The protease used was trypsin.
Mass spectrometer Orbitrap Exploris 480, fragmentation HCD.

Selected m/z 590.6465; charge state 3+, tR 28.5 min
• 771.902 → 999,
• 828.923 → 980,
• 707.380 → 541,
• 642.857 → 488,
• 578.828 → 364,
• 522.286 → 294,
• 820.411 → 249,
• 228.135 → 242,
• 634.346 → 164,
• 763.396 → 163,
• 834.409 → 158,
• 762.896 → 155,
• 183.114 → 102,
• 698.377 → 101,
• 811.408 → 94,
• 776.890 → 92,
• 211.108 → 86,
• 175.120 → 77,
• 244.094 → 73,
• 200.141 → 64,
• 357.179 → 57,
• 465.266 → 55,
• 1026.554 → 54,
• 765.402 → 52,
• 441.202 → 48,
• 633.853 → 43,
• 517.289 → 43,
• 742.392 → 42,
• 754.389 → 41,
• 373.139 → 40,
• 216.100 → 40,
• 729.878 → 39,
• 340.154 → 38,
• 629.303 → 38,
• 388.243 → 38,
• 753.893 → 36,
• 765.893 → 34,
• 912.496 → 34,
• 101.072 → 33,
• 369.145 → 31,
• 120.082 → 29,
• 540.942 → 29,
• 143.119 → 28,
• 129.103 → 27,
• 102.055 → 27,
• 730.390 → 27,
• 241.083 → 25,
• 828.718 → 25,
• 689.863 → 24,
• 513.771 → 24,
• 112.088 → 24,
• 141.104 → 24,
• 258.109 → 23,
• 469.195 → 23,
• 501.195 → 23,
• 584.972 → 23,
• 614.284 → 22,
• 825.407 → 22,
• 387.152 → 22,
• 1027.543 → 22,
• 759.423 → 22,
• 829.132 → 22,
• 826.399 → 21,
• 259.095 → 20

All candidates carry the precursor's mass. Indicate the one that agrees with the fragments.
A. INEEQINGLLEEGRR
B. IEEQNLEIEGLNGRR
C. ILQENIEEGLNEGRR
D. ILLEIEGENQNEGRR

Choose A, INEEQINGLLEEGRR.

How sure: 0.99
Marked peaks: y13²⁺ (771.90); y14²⁺ (828.92); y12²⁺ (707.38); y11²⁺ (642.86); y10²⁺ (578.83); y9²⁺ (522.29); y14-NH3²⁺ (820.41); b2 (228.14); y11-NH3²⁺ (634.35); y13-NH3²⁺ (763.40); y13-H2O²⁺ (762.90); y12-H2O²⁺ (698.38); b2-NH3 (211.11); y1 (175.12); int(NE) (244.09); a2 (200.14); b3 (357.18); y8²⁺ (465.27); y11-H2O²⁺ (633.85); y4 (517.29); y6-NH3 (742.39); int(NEE) (373.14); int(NE-CO) (216.10); b3-NH3 (340.15); y5-NH3 (629.30); y3 (388.24); y8-NH3 (912.50); imm. Q (101.07); int(EEQ-H2O) (369.15); imm. E (102.06); int(EE-H2O) (241.08); y9-NH3²⁺ (513.77); imm. R-NH3 (112.09); int(EQ) (258.11); b4-NH3 (469.20); int(NEEQ) (501.20); p-NH3³⁺ (584.97); b5 (614.28); int(EEQ) (387.15); y6 (759.42); int(EE) (259.10)